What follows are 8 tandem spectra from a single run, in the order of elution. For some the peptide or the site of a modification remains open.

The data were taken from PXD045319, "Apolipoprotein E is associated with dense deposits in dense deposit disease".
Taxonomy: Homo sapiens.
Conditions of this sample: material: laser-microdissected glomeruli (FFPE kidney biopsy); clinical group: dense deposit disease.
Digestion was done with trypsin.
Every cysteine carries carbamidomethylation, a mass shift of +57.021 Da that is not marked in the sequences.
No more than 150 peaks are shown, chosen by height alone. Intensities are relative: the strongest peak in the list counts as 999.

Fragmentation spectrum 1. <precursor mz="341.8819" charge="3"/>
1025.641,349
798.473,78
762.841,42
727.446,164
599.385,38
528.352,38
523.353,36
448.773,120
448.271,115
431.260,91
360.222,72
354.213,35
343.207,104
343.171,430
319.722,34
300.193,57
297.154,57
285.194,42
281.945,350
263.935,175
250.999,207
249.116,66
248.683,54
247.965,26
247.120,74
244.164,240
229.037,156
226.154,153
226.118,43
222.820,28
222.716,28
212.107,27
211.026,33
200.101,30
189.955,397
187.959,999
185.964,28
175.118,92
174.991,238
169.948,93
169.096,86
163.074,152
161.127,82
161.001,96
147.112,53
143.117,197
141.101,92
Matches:
1. KPAGAAK(fo)KPK, probability 0.60
2. KPAGAAKK(fo)PK, probability 0.30
The fragments leave the site open.
Fragment annotation under the best match: y1+ at 147.112; b4-NH3++ at 169.096; b2+ at 226.154; y2+ at 244.164; y5++ at 300.193; b4+ at 354.213; y9++ at 448.271; y9++ M+1 at 448.773; y4+ at 528.352; y5+ at 599.385; y7+ at 727.446; y8+ at 798.473

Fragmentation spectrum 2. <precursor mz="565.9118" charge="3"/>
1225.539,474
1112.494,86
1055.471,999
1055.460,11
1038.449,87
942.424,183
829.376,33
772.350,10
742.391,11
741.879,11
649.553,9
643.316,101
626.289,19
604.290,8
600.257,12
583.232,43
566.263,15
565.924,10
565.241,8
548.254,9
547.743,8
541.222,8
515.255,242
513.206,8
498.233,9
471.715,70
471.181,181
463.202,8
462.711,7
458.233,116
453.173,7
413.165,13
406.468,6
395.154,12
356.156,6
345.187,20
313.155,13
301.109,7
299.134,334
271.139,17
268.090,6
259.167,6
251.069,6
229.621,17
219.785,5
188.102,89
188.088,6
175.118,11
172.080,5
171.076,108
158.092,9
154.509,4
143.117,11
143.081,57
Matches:
1. GDP(ox)GQP(ox)GP(ox)P(ox)GEQGP(ox)P(ox)GR, probability 0.70
2. something unlisted, probability 0.30
Fragment annotation: int. P(ox)G-CO at 143.081; y1-NH3+ at 158.092; int. P(ox)G at 171.076; int. P(ox)G M+1 at 172.080; y1+ at 175.118; y4++ at 229.621; b3-H2O+ at 268.090; int. P(ox)GQ at 299.134; y3+ at 345.187; int. GQP(ox)G at 356.156; int. P(ox)P(ox)GE at 413.165; b5-H2O+ at 453.173; y4+ at 458.233; y9-H2O++ at 462.711; y9-NH3++ at 463.202; b5+ at 471.181; y9++ at 471.715; y5-NH3+ at 498.233; y5+ at 515.255; int. P(ox)P(ox)GEQ at 541.222; y11-H2O++ at 547.743; int. P(ox)GP(ox)P(ox)GE at 583.232; y6-NH3+ at 626.289; y6+ at 643.316; y7+ at 772.350; y8+ at 829.376; y9+ at 942.424; y10-NH3+ at 1038.449; y10+ at 1055.471; y11+ at 1112.494; y12+ at 1225.539

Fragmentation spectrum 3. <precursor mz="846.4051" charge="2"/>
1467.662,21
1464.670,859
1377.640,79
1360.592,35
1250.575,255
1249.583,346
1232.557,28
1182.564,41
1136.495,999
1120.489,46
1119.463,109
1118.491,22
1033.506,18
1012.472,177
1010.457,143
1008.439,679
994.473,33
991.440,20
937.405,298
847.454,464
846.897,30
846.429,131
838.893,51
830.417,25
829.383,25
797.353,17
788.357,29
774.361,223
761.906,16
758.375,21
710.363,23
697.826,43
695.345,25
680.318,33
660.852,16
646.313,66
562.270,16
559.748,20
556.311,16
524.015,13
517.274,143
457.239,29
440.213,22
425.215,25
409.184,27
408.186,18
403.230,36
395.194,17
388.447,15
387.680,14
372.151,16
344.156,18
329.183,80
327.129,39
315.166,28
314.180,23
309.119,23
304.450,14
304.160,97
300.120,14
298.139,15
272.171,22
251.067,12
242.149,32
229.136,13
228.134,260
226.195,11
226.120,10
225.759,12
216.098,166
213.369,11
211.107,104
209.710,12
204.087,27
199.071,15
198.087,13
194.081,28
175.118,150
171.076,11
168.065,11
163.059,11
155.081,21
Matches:
1. VQSQLQAM(diox)QENVER, probability 0.90
Precursor error: +0.7 ppm; Explained intensity: 67%; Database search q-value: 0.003
Fragment annotation: y1+ at 175.118; int. QS-H2O at 198.087; b2-NH3+ at 211.107; int. QS at 216.098; b2+ at 228.134; b2+ M+1 at 229.136; int. QL at 242.149; b3-NH3+ at 298.139; y2+ at 304.160; b3+ at 315.166; int. SQL at 329.183; int. QSQ at 344.156; int. QEN at 372.151; y3+ at 403.230; b4-H2O+ at 425.215; int. QSQL at 457.239; y4+ at 517.274; b5+ at 556.311; y9-H2O++ at 559.748; y5+ at 646.313; y11-H2O++ at 680.318; y13-NH3++ at 788.357; y7+ at 937.405; y8+ at 1008.439; y9-H2O+ at 1118.491; y9-NH3+ at 1119.463; y9+ at 1136.495; y10-NH3+ at 1232.557; y10+ at 1249.583; y11+ at 1377.640; y12+ at 1464.670

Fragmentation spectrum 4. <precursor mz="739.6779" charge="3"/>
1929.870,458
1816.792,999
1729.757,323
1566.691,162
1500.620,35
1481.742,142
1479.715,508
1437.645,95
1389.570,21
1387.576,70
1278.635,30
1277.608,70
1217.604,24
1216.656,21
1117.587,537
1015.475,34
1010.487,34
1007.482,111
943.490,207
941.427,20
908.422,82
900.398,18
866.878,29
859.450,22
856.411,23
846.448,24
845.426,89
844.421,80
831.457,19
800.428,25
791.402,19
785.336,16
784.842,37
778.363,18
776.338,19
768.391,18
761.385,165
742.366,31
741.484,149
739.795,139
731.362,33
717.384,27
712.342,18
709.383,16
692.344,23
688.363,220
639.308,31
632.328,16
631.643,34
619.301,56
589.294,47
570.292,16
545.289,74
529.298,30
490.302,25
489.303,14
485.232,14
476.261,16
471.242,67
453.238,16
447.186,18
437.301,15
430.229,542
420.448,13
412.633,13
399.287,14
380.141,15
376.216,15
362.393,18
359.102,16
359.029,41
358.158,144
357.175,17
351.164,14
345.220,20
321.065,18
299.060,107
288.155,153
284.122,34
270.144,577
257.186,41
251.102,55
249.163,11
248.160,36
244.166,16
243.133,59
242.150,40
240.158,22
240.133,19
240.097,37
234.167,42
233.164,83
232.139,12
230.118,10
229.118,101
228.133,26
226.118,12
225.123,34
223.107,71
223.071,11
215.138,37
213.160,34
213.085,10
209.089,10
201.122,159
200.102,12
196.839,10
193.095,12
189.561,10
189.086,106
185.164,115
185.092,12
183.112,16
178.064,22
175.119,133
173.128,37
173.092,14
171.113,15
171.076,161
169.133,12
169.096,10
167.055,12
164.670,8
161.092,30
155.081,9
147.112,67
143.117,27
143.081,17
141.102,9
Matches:
1. STVISYECCPGYEK(me)VPGEK, probability 0.70
2. STVISYECCPGYE(me)KVPGEK, probability 0.15
The fragments leave the site open.
Fragment annotation under the best match: y1+ at 147.112; int. PG at 155.081; a2+ at 161.092; b2-H2O+ at 171.076; int. TV-CO at 173.128; int. TV-H2O at 183.112; int. VI-CO at 185.164; b2+ at 189.086; int. TV at 201.122; int. VI at 213.160; int. SY-CO at 223.107; int. SY at 251.102; b3-H2O+ at 270.144; int. PGE at 284.122; b3+ at 288.155; int. CC at 321.065; y4+ at 430.229; int. PGYE at 447.186; y5+ at 529.298; int. PGYEK(me) at 589.294; y11++ at 639.308; int. PGYEK(me)V at 688.363; y10+ at 1117.587; y11+ at 1277.608; y12+ at 1437.645; y13+ at 1566.691; y14+ at 1729.757; y15+ at 1816.792; y16+ at 1929.870

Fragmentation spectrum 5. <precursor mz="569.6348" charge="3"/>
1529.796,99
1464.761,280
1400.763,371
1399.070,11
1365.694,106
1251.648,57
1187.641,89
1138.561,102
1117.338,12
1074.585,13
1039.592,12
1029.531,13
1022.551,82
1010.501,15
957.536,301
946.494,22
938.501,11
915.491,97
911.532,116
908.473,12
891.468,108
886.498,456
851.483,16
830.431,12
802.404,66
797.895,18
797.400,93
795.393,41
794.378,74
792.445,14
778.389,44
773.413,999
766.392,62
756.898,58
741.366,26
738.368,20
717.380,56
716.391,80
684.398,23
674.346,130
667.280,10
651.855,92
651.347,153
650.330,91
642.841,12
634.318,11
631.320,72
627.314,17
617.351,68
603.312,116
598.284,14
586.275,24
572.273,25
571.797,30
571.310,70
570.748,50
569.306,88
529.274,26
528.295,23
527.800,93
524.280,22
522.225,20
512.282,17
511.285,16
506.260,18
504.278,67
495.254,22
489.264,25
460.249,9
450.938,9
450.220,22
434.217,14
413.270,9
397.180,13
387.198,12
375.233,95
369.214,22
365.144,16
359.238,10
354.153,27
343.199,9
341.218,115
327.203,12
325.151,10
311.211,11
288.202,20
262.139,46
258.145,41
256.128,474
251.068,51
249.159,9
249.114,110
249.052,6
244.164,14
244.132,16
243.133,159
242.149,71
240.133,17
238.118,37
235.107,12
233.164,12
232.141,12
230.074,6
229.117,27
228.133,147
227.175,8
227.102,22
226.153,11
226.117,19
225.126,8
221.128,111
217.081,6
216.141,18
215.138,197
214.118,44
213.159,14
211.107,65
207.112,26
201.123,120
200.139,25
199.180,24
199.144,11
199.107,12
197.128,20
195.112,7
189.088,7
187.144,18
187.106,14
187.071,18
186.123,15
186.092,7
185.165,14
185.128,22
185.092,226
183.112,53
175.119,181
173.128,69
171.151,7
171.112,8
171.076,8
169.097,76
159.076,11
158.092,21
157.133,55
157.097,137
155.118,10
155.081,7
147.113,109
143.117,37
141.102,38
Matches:
1. LEVNLQAM(ox)K(me)AQFER, probability 0.90
Precursor error: +0.3 ppm; Explained intensity: 22%; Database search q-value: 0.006
Fragment annotation: y1-NH3+ at 158.092; y1+ at 175.119; a2+ at 215.138; a2+ M+1 at 216.141; b2-H2O+ at 225.126; y3++ at 226.117; b2+ at 243.133; y5+ at 650.330; y11-H2O++ at 674.346; y6+ at 792.445; y13++ at 797.400; y13++ M+1 at 797.895; y8+ at 1010.501; y9+ at 1138.561; y10+ at 1251.648; y11+ at 1365.694; y12-CH4SO+ at 1400.763; y12+ at 1464.761; y13-CH4SO+ at 1529.796

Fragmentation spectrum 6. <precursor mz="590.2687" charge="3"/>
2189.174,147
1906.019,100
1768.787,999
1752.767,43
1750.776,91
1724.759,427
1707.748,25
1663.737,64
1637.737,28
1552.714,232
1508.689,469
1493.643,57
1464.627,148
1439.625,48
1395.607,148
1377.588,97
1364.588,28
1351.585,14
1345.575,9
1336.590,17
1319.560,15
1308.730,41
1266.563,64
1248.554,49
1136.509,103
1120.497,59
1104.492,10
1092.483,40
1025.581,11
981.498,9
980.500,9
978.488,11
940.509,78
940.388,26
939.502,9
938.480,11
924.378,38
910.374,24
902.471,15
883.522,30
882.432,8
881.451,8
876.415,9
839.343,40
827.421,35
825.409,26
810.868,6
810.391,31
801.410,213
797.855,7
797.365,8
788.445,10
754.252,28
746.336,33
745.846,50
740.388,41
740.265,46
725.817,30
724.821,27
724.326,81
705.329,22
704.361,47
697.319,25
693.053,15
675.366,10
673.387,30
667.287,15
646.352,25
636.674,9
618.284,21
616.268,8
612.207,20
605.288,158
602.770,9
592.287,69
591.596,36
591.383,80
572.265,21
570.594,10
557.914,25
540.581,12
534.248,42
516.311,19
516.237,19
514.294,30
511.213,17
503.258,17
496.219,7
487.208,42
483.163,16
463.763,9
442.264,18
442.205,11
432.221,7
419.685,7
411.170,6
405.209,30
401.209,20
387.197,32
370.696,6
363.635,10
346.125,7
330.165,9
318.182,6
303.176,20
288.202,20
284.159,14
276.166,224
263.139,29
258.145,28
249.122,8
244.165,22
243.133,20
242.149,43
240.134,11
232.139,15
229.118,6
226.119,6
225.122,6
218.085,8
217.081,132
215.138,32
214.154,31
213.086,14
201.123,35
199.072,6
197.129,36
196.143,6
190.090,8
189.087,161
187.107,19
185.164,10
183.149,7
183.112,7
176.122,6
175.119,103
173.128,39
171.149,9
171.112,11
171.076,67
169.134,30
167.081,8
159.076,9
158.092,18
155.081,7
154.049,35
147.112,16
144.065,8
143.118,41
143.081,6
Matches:
1. SELEEQLTPVAEETR with a calcium ion in place of two protons (+37.947 Da); the site is not settled, probability 0.90
Fragment annotation: y1-NH3+ at 158.092; y1+ at 175.119; y1+ M+1 at 176.122; a2+ at 189.087; a2+ M+1 at 190.090; b2-H2O+ at 199.072; b2+ at 217.081; b2+ M+1 at 218.085; y2+ at 276.166; b3+ at 330.165; y3-H2O+ at 387.197; y7++ at 401.209; y3+ at 405.209; y4-H2O+ at 516.237; y4+ at 534.248; y5+ at 605.288; y6+ at 704.361; b6+ at 754.252; y7+ at 801.410; a12+ at 1336.590; b12+ at 1364.588; y12+ at 1439.625; b13+ at 1493.643; y13+ at 1552.714; y14-H2O+ at 1663.737; prec+ at 1768.787

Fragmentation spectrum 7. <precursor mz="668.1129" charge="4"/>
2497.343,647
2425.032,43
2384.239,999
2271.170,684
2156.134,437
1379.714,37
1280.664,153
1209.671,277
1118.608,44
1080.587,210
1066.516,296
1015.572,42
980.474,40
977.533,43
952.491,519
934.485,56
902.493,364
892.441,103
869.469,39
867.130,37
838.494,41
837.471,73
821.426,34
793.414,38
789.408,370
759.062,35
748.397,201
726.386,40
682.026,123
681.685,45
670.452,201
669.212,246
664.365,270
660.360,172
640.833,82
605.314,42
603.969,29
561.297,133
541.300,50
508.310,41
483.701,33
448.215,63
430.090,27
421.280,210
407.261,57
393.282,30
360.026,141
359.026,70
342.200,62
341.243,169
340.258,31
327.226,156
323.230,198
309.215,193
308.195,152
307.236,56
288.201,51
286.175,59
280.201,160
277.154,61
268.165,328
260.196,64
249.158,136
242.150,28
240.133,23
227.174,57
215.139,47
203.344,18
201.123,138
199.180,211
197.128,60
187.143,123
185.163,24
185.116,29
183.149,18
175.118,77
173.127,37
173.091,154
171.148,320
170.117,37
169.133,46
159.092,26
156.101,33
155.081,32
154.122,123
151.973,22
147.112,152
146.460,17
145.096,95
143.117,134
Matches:
1. ATLLDIYK(me)TGEAVAEKDSEITFIK, probability 0.70
2. ATLLD(me)IYKTGEAVAEKDSEITFIK, probability 0.10
3. something unlisted, probability 0.20
The fragments leave the site open.
Fragment annotation under the best match: a2+ at 145.096; y1+ at 147.112; b2-H2O+ at 155.081; b2+ at 173.091; int. TL-CO at 187.143; int. TL-H2O at 197.128; int. LL-CO at 199.180; int. TL at 215.139; int. LL at 227.174; int. AVA at 242.150; int. IY-CO at 249.158; y2+ at 260.196; b3-H2O+ at 268.165; int. IY at 277.154; b3+ at 286.175; int. LLD at 342.200; y3+ at 407.261; y4+ at 508.310; y10++ at 605.314; y11++ at 640.833; y18+++ at 681.685; y7+ at 837.471; y8-H2O+ at 934.485; y8+ at 952.491; b9-H2O+ at 1015.572; y9+ at 1080.587; y11+ at 1280.664; y12+ at 1379.714; y19+ at 2156.134; y20+ at 2271.170; y21+ at 2384.239; y22+ at 2497.343

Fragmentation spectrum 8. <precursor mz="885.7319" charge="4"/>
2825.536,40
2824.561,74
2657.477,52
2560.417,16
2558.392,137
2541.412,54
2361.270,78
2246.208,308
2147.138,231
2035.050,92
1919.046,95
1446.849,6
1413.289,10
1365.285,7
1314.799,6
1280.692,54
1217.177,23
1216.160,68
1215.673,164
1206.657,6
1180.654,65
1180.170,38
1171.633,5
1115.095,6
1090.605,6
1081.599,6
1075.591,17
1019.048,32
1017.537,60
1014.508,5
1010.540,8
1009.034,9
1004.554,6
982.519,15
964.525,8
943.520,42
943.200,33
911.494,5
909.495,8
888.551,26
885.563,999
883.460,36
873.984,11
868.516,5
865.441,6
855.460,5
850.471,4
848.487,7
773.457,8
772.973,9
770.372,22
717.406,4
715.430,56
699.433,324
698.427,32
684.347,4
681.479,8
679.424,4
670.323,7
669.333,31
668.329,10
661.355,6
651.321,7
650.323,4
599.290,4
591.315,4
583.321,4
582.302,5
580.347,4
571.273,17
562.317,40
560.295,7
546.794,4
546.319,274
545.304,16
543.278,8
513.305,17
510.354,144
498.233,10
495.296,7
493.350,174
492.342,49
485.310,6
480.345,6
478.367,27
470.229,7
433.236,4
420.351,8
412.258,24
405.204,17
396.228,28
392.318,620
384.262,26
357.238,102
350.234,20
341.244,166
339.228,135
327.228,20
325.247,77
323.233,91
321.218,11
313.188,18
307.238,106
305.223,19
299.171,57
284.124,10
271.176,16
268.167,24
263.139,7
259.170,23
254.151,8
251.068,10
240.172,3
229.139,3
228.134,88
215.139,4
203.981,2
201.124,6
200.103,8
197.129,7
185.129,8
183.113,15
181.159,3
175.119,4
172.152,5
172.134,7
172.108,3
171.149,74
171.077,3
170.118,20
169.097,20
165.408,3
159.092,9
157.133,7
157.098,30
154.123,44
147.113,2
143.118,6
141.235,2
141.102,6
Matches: not identified